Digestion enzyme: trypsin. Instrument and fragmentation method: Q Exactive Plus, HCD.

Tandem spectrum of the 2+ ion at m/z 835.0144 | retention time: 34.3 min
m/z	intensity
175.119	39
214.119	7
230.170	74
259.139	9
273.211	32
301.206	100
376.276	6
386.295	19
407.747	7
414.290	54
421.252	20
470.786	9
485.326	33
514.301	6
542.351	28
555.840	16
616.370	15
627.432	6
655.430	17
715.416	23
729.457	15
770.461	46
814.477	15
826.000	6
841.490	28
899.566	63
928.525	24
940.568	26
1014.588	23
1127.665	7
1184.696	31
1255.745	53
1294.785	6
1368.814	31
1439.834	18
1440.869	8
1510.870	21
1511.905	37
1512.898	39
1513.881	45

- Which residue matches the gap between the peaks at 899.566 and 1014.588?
  Measured gap 115.022 versus residue mass 115.027: a match to aspartate (D).

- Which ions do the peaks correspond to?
  y1 at 175.12, y6 at 616.37, y7 at 729.46, y9 at 899.57, y10 at 1014.59, y11 at 1127.67, y12 at 1184.70, y13 at 1255.75, y14 at 1368.81, b1 at 301.21, b2 at 414.29, b3 at 485.33, b4 at 542.35, b5 at 655.43, b6 at 770.46, b7 at 841.49, b8 at 940.57, b12 at 1294.79, y2-NH3 at 259.14, a1 at 273.21, a2 at 386.30, a5 at 627.43, parent-H2O(2+) at 826.00, tag ion at 230.17

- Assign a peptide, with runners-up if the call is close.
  {"(tmt)-AIAGIDAVLGALVTR": "confident"}

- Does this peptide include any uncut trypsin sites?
  No missed sites.

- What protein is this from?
  Argininosuccinate lyase (argH, A0A3T1CH22), residues 137 to 151.

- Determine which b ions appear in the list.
  b1, b2, b3, b4, b5, b6, b7, b8 and b12.